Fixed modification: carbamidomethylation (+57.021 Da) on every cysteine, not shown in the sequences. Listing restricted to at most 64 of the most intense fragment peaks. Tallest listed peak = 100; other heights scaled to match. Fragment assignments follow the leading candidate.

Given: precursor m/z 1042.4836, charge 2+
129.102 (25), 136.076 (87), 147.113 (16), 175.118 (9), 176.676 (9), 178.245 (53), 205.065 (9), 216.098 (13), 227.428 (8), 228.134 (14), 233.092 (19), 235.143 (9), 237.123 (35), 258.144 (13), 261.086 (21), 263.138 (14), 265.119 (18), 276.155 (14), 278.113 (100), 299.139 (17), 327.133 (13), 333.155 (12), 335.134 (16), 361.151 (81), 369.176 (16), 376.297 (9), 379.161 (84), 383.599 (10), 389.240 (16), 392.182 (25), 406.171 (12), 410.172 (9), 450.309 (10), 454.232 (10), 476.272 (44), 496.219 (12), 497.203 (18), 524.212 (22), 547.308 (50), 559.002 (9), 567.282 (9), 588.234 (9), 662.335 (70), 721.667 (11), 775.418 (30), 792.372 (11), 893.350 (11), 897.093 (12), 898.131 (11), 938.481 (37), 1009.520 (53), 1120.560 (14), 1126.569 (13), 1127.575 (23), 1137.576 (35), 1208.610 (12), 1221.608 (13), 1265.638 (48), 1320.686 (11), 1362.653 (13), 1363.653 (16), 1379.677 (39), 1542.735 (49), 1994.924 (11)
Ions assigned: 147.113 = y1 +K, 276.155 = y2 +E, 389.240 = y3 +L, 476.272 = y4 +S, 547.308 = y5 +A, 662.335 = y6 +D, 775.418 = y7 +I, 938.481 = y8 +Y, 1009.520 = y9 +A, 1137.576 = y10 +Q, 1208.610 = y11 +A, 1265.638 = y12 +G, 1379.677 = y13 +N, 1542.735 = y14 +Y, 278.113 = b2 +YN, 379.161 = b3 +T, 129.102 = y1-H2O, 258.144 = y2-H2O, 1120.560 = y10-NH3, 1362.653 = y13-NH3, 261.086 = b2-NH3, 361.151 = b3-H2O, 524.212 = b4-H2O, 216.098 = int NT, 237.123 = int TY-CO, 265.119 = int TY, 299.139 = int YY-CO, 327.133 = int YY, 335.134 = int YNG, 392.182 = int YID, 406.171 = int YNGA, 136.076 = immonium Y, 1363.653 = y13-NH3 iso1
Peptide matches: {"YNTYYNGAQAYIDASLEK": "99%"}
Calculated mass: 2082.9535 Da; Precursor mass error: -0.4 ppm; Bonds covered: 16 of 17; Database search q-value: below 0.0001; Observed mass: 2082.953 Da; Order not shown by the fragments: Y1-N2

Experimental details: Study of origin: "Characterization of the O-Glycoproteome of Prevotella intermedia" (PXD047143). Sample organism: Prevotella intermedia ATCC 25611 = DSM 20706. Conditions of this sample: strain: ATCC 25611. Proteins were subjected to digestion with trypsin. Spectra were acquired on Orbitrap Fusion Lumos.